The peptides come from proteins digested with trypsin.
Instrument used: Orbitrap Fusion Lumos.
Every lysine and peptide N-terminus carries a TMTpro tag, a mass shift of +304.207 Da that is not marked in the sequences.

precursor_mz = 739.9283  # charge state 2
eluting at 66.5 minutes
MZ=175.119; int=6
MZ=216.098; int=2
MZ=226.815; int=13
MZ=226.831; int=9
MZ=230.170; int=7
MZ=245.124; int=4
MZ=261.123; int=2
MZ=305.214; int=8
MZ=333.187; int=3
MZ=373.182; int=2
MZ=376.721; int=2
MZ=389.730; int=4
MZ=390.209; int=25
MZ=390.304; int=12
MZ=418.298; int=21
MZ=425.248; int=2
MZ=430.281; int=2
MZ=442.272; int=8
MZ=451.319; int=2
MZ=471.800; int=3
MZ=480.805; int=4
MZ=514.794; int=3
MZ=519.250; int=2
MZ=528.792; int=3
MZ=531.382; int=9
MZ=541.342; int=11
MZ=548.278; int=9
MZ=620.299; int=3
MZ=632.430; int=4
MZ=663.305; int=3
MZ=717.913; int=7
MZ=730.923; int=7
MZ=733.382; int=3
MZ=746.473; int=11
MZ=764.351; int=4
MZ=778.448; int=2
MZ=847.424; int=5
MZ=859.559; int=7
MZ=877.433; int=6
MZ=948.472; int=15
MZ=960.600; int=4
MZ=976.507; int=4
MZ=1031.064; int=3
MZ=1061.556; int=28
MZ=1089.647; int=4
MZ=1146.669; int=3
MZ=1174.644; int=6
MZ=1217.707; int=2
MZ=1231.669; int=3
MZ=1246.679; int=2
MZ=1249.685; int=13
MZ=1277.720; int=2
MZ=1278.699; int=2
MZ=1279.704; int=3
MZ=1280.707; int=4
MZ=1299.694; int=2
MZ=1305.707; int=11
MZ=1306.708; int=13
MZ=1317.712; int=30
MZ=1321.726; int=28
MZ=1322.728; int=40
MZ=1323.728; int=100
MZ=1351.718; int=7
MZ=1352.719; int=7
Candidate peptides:
1) IITNLTEGASR (prob. 99%)
Mods: only the fixed ones | Theoretical neutral mass: 1477.8425 Da | Precursor mass error: -0.3 ppm | Explained intensity: 33% | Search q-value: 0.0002 | Observed mass: 1477.842 Da
Fragment ions: y10 (1061.556), y4 (390.209), b1 (418.298), y9 (948.472), a1 (390.304), b4 (746.473), b2 (531.382), intact tag (305.214), p-H2O++ (730.923), b5 (859.559), y1 (175.119), y8 (847.424), b7 (1089.647), b6 (960.600), b3 (632.430), y2-NH3 (245.124), y7 (733.382), y6 (620.299), b8 (1146.669), y3 (333.187), b9 (1217.707), y4-NH3 (373.182), y5 (519.250), internal GAS (216.098)